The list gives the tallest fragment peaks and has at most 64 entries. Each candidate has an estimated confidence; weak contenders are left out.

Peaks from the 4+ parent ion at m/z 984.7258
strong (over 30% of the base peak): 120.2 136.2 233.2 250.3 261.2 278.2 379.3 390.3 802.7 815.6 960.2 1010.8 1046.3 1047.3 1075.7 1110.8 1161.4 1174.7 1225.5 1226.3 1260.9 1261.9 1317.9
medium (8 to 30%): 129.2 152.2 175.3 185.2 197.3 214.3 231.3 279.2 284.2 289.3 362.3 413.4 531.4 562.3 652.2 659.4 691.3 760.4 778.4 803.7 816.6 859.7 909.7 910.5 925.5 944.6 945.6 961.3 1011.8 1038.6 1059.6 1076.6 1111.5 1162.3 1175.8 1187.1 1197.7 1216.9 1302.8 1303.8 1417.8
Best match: NYTPYEGDESFLAGATEATTTLWDKVMEGVKLENR
Est. probability: 99%
Modified residues: none
Share of listed intensity explained: 62%
Bonds covered: 21 of 34
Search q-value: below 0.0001
Protein: Formate acetyltransferase 1 (pflB, P09373)
Location: 33-67
Species: Escherichia coli
Observed mass: 3934.874 Da
Residues the ladder does not order: N1-Y2, P4-G7, D8-L12, G14-A15, T16-E17, T21-L22, G29-V30, L32-E33
Explained peaks:
175.3 y(1)
289.3 y(2)
531.4 y(4)
659.4 y(5)
815.6 y(7)
944.6 y(8)
1075.7 y(9)
1174.7 y(10)
1302.8 y(11)
652.2 y(11)^2
1417.8 y(12)
802.7 y(13)^2
909.7 y(15)^2
960.2 y(16)^2
1010.8 y(17)^2
1046.3 y(18)^2
1161.4 y(20)^2
1225.5 y(22)^2
1260.9 y(23)^2
278.2 b(2)
379.3 b(3)
413.4 b(7)^2
261.2 b(2)-NH3
362.3 b(3)-NH3
250.3 a(2)
1110.8 b(21)^2 or y(19)^2
120.2 immonium F
136.2 immonium Y
816.6 y(7) M+1
945.6 y(8) M+1
1076.6 y(9) M+1
1175.8 y(10) M+1
1303.8 y(11) M+1

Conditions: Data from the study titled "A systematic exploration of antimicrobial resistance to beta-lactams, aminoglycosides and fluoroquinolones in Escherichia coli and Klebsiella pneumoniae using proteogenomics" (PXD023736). The analysed material came from Escherichia coli. Sample conditions: material: cell pellet; medium: Mueller-Hinton II broth; time: overnight culture. For digestion, trypsin was used. Instrument: Orbitrap Fusion Lumos; fragmentation: HCD. Fragment m/z values are accurate only to about 0.5.